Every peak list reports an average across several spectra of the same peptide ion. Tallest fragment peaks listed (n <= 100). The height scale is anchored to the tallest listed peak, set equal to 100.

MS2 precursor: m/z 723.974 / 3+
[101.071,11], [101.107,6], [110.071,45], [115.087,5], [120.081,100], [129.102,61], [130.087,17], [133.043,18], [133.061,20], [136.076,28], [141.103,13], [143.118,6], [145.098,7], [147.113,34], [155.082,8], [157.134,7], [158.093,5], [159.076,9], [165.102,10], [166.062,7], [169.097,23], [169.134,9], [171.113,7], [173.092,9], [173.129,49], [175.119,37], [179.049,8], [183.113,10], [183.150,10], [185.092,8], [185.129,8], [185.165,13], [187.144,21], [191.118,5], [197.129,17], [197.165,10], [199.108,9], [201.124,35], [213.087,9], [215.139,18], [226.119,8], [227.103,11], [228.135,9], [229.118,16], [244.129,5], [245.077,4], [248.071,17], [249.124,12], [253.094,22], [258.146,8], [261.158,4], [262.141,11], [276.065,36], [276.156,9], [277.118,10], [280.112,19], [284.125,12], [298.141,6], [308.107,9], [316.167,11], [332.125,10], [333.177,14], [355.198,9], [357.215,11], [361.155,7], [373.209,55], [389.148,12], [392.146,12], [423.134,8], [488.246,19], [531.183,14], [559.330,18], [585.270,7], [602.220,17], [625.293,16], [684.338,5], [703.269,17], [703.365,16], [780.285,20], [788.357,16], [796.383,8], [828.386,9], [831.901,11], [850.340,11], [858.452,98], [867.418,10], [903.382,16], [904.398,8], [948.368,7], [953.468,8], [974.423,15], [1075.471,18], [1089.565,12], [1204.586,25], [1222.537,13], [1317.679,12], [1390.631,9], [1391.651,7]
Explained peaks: 147.11: y1 +K | 276.16: y2 +E | 373.21: y3 +P | 625.29: y5 +HD | 788.36: y6 +Y | 903.38: y7 +D | 974.42: y8 +A | 1075.47: y9 +T | 1222.54: y10 +F | 1390.63: y12 +PA | 229.12: b2 +IN(deam) | 389.15: b3 +C(cam) | 780.29: b6 +FED | 948.37: b8 +PA | 129.10: y1-H2O | 130.09: y1-NH3 | 258.15: y2-H2O | 355.20: y3-H2O | 201.12: a2 | 361.16: a3 | 284.13: internal DPA | 316.17: internal PAF | 392.15: internal FED | 423.13: internal N(deam)C(cam)F | 488.25: internal PAFTA | 531.18: internal DYHD | 101.11: immonium K | 110.07: immonium H | 120.08: immonium F | 133.04: immonium C(cam) | 136.08: immonium Y | 904.40: y7+i | 1391.65: y12+i
Call: IN(deam)C(cam)FEDPAFTADYHDPEK (0.99)
Modifications: deamidation on N2 and carbamidomethylation on C3
Elemental formula: C96H132N22O34S
Theoretical neutral mass: 2168.8997 Da
Matched intensity: 43%
Bonds covered: 12 of 17

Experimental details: Sample species: Escherichia coli. The experiment used HCD for fragmentation.